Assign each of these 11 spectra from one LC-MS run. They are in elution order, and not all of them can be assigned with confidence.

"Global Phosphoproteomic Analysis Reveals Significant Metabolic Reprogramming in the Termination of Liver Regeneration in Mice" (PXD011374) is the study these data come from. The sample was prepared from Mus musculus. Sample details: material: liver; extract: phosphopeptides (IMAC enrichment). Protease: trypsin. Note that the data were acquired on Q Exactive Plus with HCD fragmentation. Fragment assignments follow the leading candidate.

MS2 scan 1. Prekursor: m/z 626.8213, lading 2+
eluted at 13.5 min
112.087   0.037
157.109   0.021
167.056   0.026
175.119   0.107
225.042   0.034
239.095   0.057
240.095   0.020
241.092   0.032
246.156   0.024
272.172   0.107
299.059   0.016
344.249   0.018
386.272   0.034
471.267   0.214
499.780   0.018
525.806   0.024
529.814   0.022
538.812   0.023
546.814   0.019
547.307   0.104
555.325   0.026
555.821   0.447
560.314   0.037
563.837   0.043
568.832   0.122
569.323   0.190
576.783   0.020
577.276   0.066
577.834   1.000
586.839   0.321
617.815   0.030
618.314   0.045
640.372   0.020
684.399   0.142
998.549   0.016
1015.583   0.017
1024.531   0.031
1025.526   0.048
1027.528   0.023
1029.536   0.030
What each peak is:
  175.12 y1
  246.16 y2
  471.27 y4
  386.27 b1
  157.11 y1-H2O
  684.40 b4-H3PO4
  577.83 p-H3PO4(2+)
  617.82 p-H2O(2+)
  618.31 p-NH3(2+)
  112.09 immonium R-NH3
ID: [+229.1629]-RQTS[+79.9663]PQAR, probability 95%
Elemental formula: C45[13C]4H87N17[15N]O18P | Backbone bonds with an ion: 4 of 7 | From protein: Tetratricopeptide repeat protein 28 (Ttc28, Q80XJ3)

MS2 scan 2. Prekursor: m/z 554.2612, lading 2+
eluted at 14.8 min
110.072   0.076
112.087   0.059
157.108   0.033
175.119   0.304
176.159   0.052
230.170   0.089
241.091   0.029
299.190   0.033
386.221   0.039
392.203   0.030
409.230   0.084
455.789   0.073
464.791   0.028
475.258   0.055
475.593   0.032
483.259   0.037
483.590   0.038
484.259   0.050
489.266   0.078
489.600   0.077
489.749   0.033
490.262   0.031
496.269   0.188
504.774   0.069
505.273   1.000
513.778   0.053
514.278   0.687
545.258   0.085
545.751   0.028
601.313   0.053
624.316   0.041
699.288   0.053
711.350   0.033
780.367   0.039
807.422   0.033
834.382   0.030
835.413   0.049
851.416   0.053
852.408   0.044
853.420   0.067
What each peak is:
  175.12 y1
  409.23 y3
  624.32 y6
  711.35 y7
  699.29 b5
  157.11 y1-H2O
  392.20 y3-NH3
  386.22 b2-H3PO4
  601.31 b5-H3PO4
  835.41 b7-H3PO4
  505.27 p-H3PO4(2+)
  545.26 p-H2O(2+)
  545.75 p-NH3(2+)
  110.07 immonium H
  112.09 immonium R-NH3
  230.17 tag ion
ID: [+229.1629]-S[+79.9663]SSGAPHR, probability 95%
Elemental formula: C39[13C]4H72N14[15N]O17P | Backbone bonds with an ion: 4 of 7 | From protein: Acyl-CoA-binding domain-containing protein 5 (Acbd5, Q5XG73)

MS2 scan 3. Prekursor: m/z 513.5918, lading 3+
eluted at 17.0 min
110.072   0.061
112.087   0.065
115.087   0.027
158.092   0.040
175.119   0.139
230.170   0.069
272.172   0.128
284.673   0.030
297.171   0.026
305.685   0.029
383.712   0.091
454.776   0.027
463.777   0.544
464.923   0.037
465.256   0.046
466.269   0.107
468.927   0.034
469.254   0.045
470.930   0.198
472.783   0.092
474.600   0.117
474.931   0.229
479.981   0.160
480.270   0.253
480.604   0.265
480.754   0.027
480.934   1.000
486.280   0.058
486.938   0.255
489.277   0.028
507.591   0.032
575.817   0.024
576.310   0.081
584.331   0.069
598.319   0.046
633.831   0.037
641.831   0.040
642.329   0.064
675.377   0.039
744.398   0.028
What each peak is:
  175.12 y1
  489.28 y5
  576.31 y6
  675.38 y7
  305.69 b3(2+)
  158.09 y1-NH3
  744.40 y8-H3PO4
  297.17 b3-NH3(2+)
  383.71 b5-H3PO4(2+)
  598.32 b10-H3PO4(2+)
  480.93 p-H3PO4(3+)
  507.59 p-H2O(3+)
  110.07 immonium H
  112.09 immonium R-NH3
  230.17 tag ion
ID: [+229.1629]-SHRSS[+79.9663]VSSVGAR, probability 70%; or [+229.1629]-SHRS[+79.9663]SVSSVGAR, probability 25%
From protein: FERM domain-containing protein 8 (Frmd8, Q3UFK8)

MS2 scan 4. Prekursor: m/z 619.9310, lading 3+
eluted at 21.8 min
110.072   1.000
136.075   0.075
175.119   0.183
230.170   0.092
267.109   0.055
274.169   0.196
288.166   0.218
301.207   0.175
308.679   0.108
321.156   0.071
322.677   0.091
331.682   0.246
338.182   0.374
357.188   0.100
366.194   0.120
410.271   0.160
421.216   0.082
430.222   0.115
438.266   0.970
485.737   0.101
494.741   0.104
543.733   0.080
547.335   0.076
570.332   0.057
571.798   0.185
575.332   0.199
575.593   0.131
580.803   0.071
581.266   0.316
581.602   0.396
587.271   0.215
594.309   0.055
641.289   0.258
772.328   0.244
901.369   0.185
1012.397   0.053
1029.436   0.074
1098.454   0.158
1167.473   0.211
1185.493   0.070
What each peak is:
  175.12 y1
  338.18 y2
  641.29 y5
  772.33 y6
  901.37 y7
  1029.44 y8
  301.21 b1
  438.27 b2
  288.17 b3(2+)
  331.68 b4(2+)
  543.73 b7(2+)
  321.16 y2-NH3
  1012.40 y8-NH3
  1098.45 y9-H3PO4
  1185.49 y10-H3PO4
  322.68 b4-H2O(2+)
  366.19 b5-H3PO4(2+)
  430.22 b6-H3PO4(2+)
  494.74 b7-H3PO4(2+)
  410.27 a2
  547.34 a3
  587.27 p-H3PO4(3+)
  110.07 immonium H
  136.08 immonium Y
  230.17 tag ion
ID: [+229.1629]-AHHSS[+79.9663]QEMSSEYR, probability 90%; or [+229.1629]-AHHS[+79.9663]SQEMSSEYR, probability 5%
Elemental formula: C70[13C]4H114N22[15N]O29PS | Backbone bonds with an ion: 10 of 12

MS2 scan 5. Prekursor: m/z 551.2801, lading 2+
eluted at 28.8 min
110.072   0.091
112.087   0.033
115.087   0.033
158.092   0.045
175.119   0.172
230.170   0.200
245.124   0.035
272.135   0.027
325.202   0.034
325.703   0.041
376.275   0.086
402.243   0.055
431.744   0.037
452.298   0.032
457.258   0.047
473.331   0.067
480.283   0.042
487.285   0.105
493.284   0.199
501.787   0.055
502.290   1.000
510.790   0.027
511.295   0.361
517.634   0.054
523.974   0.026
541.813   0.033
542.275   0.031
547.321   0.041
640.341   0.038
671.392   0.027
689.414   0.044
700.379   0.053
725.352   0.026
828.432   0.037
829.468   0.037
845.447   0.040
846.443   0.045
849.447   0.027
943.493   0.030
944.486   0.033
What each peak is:
  175.12 y1
  547.32 y5
  158.09 y1-NH3
  245.12 y2-NH3
  457.26 b3-H3PO4
  671.39 b5-H3PO4
  829.47 b7-H3PO4
  502.29 p-H3PO4(2+)
  542.28 p-H2O(2+)
  112.09 immonium R-NH3
  230.17 tag ion
ID: [+229.1629]-ASS[+79.9663]LTASR, probability 50%; or [+229.1629]-AS[+79.9663]SLTASR, probability 35%
From protein: Dynamin-binding protein (Dnmbp, Q6TXD4)

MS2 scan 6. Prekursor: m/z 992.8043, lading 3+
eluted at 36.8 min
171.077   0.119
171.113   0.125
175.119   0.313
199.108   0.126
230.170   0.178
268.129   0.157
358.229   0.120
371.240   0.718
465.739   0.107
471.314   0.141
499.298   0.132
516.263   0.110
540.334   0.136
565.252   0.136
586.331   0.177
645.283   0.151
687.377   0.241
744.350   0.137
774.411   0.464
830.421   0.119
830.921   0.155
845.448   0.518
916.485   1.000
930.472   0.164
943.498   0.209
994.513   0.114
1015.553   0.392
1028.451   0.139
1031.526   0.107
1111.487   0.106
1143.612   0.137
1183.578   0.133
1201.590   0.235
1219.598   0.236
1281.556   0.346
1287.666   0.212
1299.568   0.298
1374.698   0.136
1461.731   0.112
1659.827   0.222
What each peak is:
  175.12 y1
  371.24 y3
  499.30 y4
  586.33 y5
  687.38 y6
  774.41 y7
  845.45 y8
  916.49 y9
  1015.55 y10
  1143.61 y11
  1287.67 y13
  1374.70 y14
  1461.73 y15
  1659.83 y17
  830.42 y17(2+)
  358.23 b1
  471.31 b2
  1028.45 b7
  540.33 b3-H3PO4
  930.47 b7-H3PO4
  1031.53 b8-H3PO4
  1111.49 b8-H2O
  1219.60 b10-H3PO4
  1299.57 b10-H2O
  171.11 int. VA
  199.11 int. TP
  230.17 tag ion
  830.92 y17(2+) 13C
ID: [+229.1629]-QLS[+79.9663]TSSDTSTPTSSGSQVAASTSQPVR, probability 80%; or [+229.1629]-QLSTS[+79.9663]SDTSTPTSSGSQVAASTSQPVR, probability 10%; or [+229.1629]-QLST[+79.9663]SSDTSTPTSSGSQVAASTSQPVR, probability 5%
From protein: KAT8 regulatory NSL complex subunit 1 (Kansl1, Q80TG1)

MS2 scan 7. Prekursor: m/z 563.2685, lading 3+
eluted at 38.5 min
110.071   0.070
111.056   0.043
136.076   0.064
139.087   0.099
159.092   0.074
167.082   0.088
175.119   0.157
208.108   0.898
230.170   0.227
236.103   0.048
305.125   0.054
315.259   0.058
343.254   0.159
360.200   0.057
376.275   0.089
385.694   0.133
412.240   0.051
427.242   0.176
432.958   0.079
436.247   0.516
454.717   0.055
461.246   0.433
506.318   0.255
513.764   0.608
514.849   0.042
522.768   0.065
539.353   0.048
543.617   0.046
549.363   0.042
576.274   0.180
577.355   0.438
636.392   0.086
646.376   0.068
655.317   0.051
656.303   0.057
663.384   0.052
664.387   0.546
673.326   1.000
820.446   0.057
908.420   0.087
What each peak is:
  175.12 y1
  360.20 y3
  461.25 y4
  576.27 y5
  673.33 y6
  385.69 y7(2+)
  343.25 b1
  506.32 b2
  577.36 b3
  664.39 b4
  655.32 y6-H2O
  656.30 y6-NH3
  646.38 b4-H2O
  820.45 b6-H3PO4
  315.26 a1
  549.36 a3
  636.39 a4
  136.08 immonium Y
  230.17 tag ion
ID: [+229.1629]-IYASSS[+79.9663]PPDTGQR, probability 95%; or [+229.1629]-IYASS[+79.9663]SPPDTGQR, probability 5%
Elemental formula: C66[13C]4H112N18[15N]O27P | Backbone bonds with an ion: 10 of 12 | From protein: 5'-AMP-activated protein kinase subunit gamma-2 (Prkag2, Q91WG5)

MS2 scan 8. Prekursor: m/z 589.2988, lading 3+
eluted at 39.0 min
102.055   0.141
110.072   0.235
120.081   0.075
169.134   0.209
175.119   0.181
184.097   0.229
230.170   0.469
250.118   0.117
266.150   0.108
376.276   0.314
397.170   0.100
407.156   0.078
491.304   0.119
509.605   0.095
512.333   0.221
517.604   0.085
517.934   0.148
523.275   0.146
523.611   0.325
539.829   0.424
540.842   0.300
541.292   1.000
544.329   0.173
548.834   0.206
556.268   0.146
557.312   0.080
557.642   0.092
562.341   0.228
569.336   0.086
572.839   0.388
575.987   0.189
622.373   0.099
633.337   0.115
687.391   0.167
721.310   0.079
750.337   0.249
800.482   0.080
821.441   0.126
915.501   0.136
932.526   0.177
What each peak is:
  175.12 y1
  633.34 y5
  544.33 y7(2+)
  572.84 y8(2+)
  622.37 y9(2+)
  512.33 y7-CH4SO(2+)
  540.84 y8-CH4SO(2+)
  102.06 a1
  230.17 tag ion
ID: [+42.0106]-SES[+79.9663]PVGPK[+229.1629]PTM[+15.9949]LR, probability 80%; or [+42.0106]-S[+79.9663]ESPVGPK[+229.1629]PTM[+15.9949]LR, probability 10%
From protein: Tensin-3 (Tns3, Q5SSZ5)

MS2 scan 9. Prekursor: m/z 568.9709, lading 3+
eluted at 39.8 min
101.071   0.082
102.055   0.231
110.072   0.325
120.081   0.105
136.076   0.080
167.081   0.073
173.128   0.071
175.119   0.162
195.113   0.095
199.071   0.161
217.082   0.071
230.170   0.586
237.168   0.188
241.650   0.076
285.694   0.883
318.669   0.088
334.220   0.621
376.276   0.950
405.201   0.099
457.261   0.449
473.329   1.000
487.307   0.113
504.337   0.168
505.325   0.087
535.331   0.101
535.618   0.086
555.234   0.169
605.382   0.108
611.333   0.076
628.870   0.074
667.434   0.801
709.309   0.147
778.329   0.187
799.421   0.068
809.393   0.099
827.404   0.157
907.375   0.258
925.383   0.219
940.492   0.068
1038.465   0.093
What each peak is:
  376.28 y1
  473.33 y2
  237.17 y2(2+)
  285.69 y3(2+)
  667.43 y4
  334.22 y4(2+)
  555.23 b3
  709.31 b5
  925.38 b7
  1038.47 b8
  457.26 b3-H3PO4
  611.33 b5-H3PO4
  778.33 b6-H2O
  827.40 b7-H3PO4
  907.38 b7-H2O
  940.49 b8-H3PO4
  195.11 int. PP
  199.07 int. SE-H2O
  217.08 int. SE
  102.06 immonium E
  230.17 tag ion
ID: [+229.1629]-GTS[+79.9663]PGSELPPPK[+229.1629], probability 85%; or [+229.1629]-GT[+79.9663]SPGSELPPPK[+229.1629], probability 15%
Elemental formula: C67[13C]8H124N15[15N]2O25P | Backbone bonds with an ion: 7 of 11 | From protein: Protein PRRC2A (Prrc2a, Q7TSC1)

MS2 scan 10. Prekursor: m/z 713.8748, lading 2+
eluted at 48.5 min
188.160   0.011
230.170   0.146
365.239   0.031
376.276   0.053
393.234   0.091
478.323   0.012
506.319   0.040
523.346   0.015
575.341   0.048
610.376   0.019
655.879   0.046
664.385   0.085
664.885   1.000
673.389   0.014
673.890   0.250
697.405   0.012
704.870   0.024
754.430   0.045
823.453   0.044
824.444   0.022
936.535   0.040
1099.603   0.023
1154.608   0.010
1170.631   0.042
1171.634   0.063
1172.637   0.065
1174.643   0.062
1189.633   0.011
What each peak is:
  376.28 y1
  523.35 y2
  610.38 y3
  697.41 y4
  754.43 y5
  393.23 b1
  506.32 b2
  823.45 y6-H3PO4
  936.54 y7-H3PO4
  575.34 b3-H3PO4
  365.24 a1
  478.32 a2
  664.89 p-H3PO4(2+)
  704.87 p-H2O(2+)
  230.17 tag ion
ID: [+229.1629]-YIS[+79.9663]GSSFK[+229.1629], probability 99%
Elemental formula: C57[13C]8H102N11[15N]2O20P | Backbone bonds with an ion: 7 of 7 | From protein: Estradiol 17 beta-dehydrogenase 5 (Akr1c6, P70694)

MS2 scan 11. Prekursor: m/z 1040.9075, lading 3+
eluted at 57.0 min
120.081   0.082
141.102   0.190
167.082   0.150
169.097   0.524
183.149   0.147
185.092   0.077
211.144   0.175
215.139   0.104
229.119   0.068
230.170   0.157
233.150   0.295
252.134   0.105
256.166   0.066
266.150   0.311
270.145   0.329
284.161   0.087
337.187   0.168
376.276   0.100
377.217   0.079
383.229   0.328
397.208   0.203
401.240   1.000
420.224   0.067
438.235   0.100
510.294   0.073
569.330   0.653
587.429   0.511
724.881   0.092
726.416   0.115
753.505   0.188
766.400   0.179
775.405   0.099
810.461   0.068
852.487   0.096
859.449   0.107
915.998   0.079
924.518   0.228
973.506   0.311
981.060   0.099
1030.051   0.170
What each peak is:
  233.15 y2
  401.24 y4
  569.33 y6
  852.49 y9
  587.43 b1
  724.88 b9(2+)
  775.41 b10(2+)
  859.45 b12(2+)
  916.00 b13(2+)
  973.51 b14(2+)
  1030.05 b15(2+)
  215.14 y2-H2O
  383.23 y4-H2O
  753.51 b3-H3PO4
  726.42 b10-H3PO4(2+)
  766.40 b10-H2O(2+)
  810.46 b12-H3PO4(2+)
  924.52 b14-H3PO4(2+)
  981.06 b15-H3PO4(2+)
  141.10 int. PA-CO
  167.08 int. PS-H2O
  169.10 int. PA
  183.15 int. LP-CO
  185.09 int. PS
  211.14 int. LP
  229.12 int. LD
  252.13 int. TPA-H2O
  266.15 int. PAP
  270.15 int. TPA
  284.16 int. PSV
  337.19 int. PAPA
  397.21 int. PALD
  438.24 int. PAPAT
  510.29 int. PALDL
  230.17 tag ion
ID: [+229.1629]-K[+229.1629]PS[+79.9663]PTQAAETPALDLPLPSVPAPATL, probability 75%; or [+229.1629]-K[+229.1629]PSPTQAAET[+79.9663]PALDLPLPSVPAPATL, probability 10%; or something unlisted, probability 15%
From protein: Negative elongation factor B (Nelfb, Q8C4Y3)